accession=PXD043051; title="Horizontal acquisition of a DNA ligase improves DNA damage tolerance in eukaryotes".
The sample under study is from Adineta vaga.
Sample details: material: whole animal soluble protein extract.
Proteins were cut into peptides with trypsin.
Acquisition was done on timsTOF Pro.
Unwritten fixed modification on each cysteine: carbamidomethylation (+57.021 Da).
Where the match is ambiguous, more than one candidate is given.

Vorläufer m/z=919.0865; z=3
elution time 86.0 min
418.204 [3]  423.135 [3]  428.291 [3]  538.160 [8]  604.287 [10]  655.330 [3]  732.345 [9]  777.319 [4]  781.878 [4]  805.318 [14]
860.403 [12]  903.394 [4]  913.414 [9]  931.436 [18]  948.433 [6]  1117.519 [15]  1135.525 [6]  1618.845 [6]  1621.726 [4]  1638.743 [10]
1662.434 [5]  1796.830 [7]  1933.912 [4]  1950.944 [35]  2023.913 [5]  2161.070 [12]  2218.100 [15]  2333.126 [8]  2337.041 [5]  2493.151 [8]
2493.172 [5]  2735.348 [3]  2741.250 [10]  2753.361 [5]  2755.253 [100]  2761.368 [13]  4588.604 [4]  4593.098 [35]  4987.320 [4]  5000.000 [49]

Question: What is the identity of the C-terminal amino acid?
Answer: R, that is, arginine.

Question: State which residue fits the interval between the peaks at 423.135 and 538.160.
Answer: The gap comes to 115.025. The residue that fits is aspartate (D), residue mass 115.027.

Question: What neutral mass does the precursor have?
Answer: Take the m/z, subtract 1.00728, multiply what remains by 3, and you get 2754.238 Da.

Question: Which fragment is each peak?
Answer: y3 at 418.204; y4 at 604.287; y5 at 732.345; y6 at 860.403; y7 at 931.436; y8 at 1117.519; y16 at 1950.944; y18 at 2161.070; y19 at 2218.100; y20 at 2333.126; y21 at 2493.151; b3 at 423.135; b4 at 538.160; b7 at 805.318; b15 at 1638.743; b17++ at 948.433; b18 at 2023.913; y16-NH3 at 1933.912; b15-NH3 at 1621.726; a7 at 777.319; prec-NH3+++ at 913.414; prec at 2755.253

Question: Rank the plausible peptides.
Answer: FDCDGPIPAHLLGNMWAQQWQDR [0.99]

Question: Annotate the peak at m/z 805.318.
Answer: The peak at m/z 805.318 belongs to b7, i.e. the first 7 residues (FDCDGPI), charge 1+.

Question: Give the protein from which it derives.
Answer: Angiotensin-converting enzyme (EDS130_LOCUS14438, A0A814G0Q4, Adineta ricciae), residues 324 to 346.